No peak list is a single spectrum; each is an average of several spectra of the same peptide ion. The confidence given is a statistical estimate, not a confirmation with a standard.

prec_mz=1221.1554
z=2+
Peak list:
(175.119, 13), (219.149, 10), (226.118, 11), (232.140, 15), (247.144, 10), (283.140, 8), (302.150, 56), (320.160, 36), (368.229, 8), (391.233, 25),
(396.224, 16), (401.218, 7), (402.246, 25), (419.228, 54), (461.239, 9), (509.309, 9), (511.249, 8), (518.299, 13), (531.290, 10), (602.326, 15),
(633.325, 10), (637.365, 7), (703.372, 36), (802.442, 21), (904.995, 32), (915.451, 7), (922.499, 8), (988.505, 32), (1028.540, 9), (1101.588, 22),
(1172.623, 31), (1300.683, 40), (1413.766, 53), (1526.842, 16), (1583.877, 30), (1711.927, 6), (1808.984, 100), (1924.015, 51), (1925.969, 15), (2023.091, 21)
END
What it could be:
1. ATFVVDPQGIIQAIE(cam)VTAEGIGR 99%
Modifications: carbamidomethylation on E15; Formula: C108H177N29O35; Monoisotopic mass: 2440.2962 Da; Intensity explained: 96%; Bond coverage: 19 of 22; Protein: Alkyl hydroperoxide reductase C (ahpC, P0AE08); Position in protein: 121-143; Organism: Escherichia coli
Fragment assignments: y1 = 175.119, internal-FV-CO = 219.149, internal-PQ = 226.118, y2 = 232.140, internal-FV = 247.144, internal-PQG = 283.140, b3-H2O = 302.150, b3 = 320.160, a4 = 391.233, internal-PQGI = 396.224, b4-H2O = 401.218, y4 = 402.246, b4 = 419.228, internal-FVVD = 461.239, internal-PQGII = 509.309, b5 = 518.299, y5 = 531.290, y6 = 602.326, b6 = 633.325, internal-PQGIIQ = 637.365, y7 = 703.372, y8 = 802.442, y17++ = 904.995, b9 = 915.451, y9 = 988.505, b10 = 1028.540, y10 = 1101.588, y11 = 1172.623, y12 = 1300.683, y13 = 1413.766, y14 = 1526.842, y15 = 1583.877, y16 = 1711.927, y17 = 1808.984, y18 = 1924.015, y19 = 2023.091

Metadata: Origin (species): Escherichia coli. Peptides were fragmented with HCD.